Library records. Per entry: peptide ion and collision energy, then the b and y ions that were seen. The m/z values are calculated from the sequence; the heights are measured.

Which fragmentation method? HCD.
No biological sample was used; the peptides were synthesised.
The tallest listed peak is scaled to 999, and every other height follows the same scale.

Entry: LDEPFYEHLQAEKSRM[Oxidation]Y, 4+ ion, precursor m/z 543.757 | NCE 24
182.081	146	y1
229.118	266	b2
350.676	9	y5++
358.161	86	b3
426.880	9	y10+++
455.214	7	b4
469.894	18	y11+++
514.745	16	y8++
524.249	44	y12+++
571.287	19	y9++
572.250	11	y4
573.272	64	y13+++
605.623	999	y14+++
639.817	41	y10++
648.637	108	y15+++
686.979	312	y16+++
700.345	15	y5
704.338	38	y11++
785.870	56	y12++
859.404	40	y13++
900.424	8	y7
907.930	85	y14++

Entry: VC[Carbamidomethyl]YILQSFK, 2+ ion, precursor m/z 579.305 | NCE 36
147.113	294	y1
260.106	892	b2
294.181	256	y2
381.213	716	y3
423.170	135	b3
509.272	458	y4
622.356	999	y5
735.440	692	y6
898.503	842	y7
1058.534	271	y8

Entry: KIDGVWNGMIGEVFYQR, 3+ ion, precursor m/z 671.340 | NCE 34
175.119	320	y1
242.186	55	b2
303.178	102	y2
435.727	102	b8++
466.241	325	y3
513.303	174	b5
613.309	534	y4
699.382	80	b6
712.378	351	y5
813.425	46	b7
841.420	141	y6
870.447	333	b8
898.442	999	y7
1001.487	235	b9
1011.526	315	y8
1171.593	46	b11
1300.635	61	b12

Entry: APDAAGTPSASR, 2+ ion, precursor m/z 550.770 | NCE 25
169.097	153	b2
175.119	14	y1
262.151	23	y2
284.124	369	b3
333.188	11	y3
355.161	440	b4
373.693	2	y8++
409.212	2	y9++
420.220	16	y4
426.198	476	b5
466.725	13	y10++
483.220	93	b6
515.252	951	y11++
517.273	718	y5
584.267	182	b7
618.321	178	y6
675.342	999	y7
746.379	553	y8
768.352	3	b9
817.416	217	y9
839.389	3	b10
926.421	4	b11
932.443	338	y10
1029.496	13	y11

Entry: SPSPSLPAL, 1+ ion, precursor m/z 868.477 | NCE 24
185.092	11	b2
203.139	1	y2
272.124	13	b3
300.192	147	y3
369.177	13	b4
413.276	38	y4
456.209	31	b5
500.308	2	y5
569.293	999	b6
597.361	291	y6
666.346	37	b7
684.393	93	y7
737.383	115	b8
781.445	12	y8

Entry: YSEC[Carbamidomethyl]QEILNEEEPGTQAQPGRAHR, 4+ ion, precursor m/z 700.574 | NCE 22
251.103	11	b2
347.199	8	y6++
380.145	9	b3
411.228	6	y7++
425.894	373	y12+++
446.747	22	y8++
468.908	16	y13+++
510.776	19	y9++
511.922	8	y14+++
540.176	14	b4
554.936	10	y15+++
561.300	18	y10++
589.810	52	y11++
592.951	51	y16+++
630.645	69	y17+++
638.337	999	y12++
668.234	22	b5
668.340	22	y18+++
702.858	230	y13++
767.379	197	y14++
797.277	78	b6
807.384	10	y21+++
831.901	91	y15++
888.922	158	y16++
910.361	131	b7
945.464	30	y17++
1023.445	73	b8
1137.488	15	b9
1266.531	10	b10
1524.616	8	b12

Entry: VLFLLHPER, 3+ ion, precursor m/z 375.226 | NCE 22
175.119	21	y1
201.111	5	y3++
213.160	132	b2
269.640	77	y4++
304.162	4	y2
326.182	127	y5++
360.228	6	b3
362.231	1	b6++
382.724	131	y6++
401.214	212	y3
456.259	999	y7++
473.312	2	b4
512.801	304	y8++
538.273	163	y4
651.357	141	y5
764.441	39	y6
911.510	4	y7

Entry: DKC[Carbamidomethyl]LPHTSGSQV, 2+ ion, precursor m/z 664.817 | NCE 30
118.086	36	y1
244.129	293	b2
246.145	114	y2
333.177	46	y3
390.198	40	y4
404.160	333	b3
426.705	16	b7++
470.221	25	b8++
477.230	92	y5
498.732	45	b9++
517.244	603	b4
542.248	133	b10++
543.256	19	y10++
578.278	145	y6
606.277	447	b11++
607.303	137	y11++
614.297	36	b5
715.337	181	y7
751.356	200	b6
812.390	999	y8
852.403	135	b7
925.474	159	y9
939.435	71	b8
996.457	55	b9
1083.489	129	b10
1085.504	301	y10
1211.547	32	b11

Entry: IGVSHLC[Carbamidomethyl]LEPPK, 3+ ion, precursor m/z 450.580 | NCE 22
147.113	3	y1
171.113	42	b2
244.166	7	y2
247.640	2	b5++
270.181	3	b3
304.182	3	b6++
341.218	85	y3
384.197	6	b7++
428.733	8	y7++
440.739	2	b8++
470.261	3	y4
494.272	11	b5
497.263	26	y8++
505.260	14	b9++
540.779	85	y9++
553.787	3	b10++
583.345	7	y5
590.313	171	y10++
618.824	999	y11++
743.376	18	y6
767.387	9	b7
856.460	11	y7
880.471	6	b8
1009.514	3	b9
1080.551	6	y9

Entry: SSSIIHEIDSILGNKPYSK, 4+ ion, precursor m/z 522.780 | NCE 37
147.113	303	y1
175.071	71	b2
199.108	51	y3++
234.145	277	y2
368.703	53	y6++
397.208	238	y3
397.214	238	y7++
453.756	205	y8++
494.261	999	y4
534.282	67	y14+++
622.356	134	y5
732.391	102	y13++
736.399	162	y6
754.373	147	b7
793.420	947	y7
800.920	107	y14++
906.504	515	y8
982.484	61	b9
1019.588	49	y9
1069.516	61	b10
1334.731	42	y12

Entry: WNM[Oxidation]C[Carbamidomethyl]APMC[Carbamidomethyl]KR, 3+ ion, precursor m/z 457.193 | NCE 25
175.119	68	y1
232.126	18	y3++
301.130	64	b2
303.214	29	y2
346.173	332	y5++
381.691	62	y6++
448.165	49	b3
461.706	163	y7++
463.245	152	y3
535.224	448	y8++
592.246	999	y9++
594.285	108	y4
598.229	26	b9++
608.196	78	b4
679.233	43	b5
691.338	657	y5
762.375	81	y6
922.406	66	y7